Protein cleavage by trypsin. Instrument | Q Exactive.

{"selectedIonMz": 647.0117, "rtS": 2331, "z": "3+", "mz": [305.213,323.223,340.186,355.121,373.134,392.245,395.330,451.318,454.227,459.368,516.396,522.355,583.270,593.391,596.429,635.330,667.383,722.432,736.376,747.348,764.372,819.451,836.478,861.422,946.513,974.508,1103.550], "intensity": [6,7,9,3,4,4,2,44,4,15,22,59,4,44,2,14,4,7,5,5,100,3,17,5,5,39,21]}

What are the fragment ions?
451.32 (y1), 522.36 (y2), 593.39 (y3), 722.43 (y4), 836.48 (y5), 392.25 (b1), 635.33 (b3), 764.37 (b4), 861.42 (b5), 974.51 (b6), 1103.55 (b7), 819.45 (y5-NH3), 747.35 (b4-NH3), 736.38 (a4), 946.51 (a6), 340.19 (int(EPI)), 355.12 (int(ENE-H2O)), 373.13 (int(ENE)), 454.23 (int(NEPI)), 583.27 (int(PIENE)), 305.21 (tag ion)

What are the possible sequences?
[TMTpro]-SENEPIENEAAK[TMTpro] [99%]

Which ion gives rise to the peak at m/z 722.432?
For m/z 722.432, the assignment is y4: the last 4 residues (EAAK), charge 1+.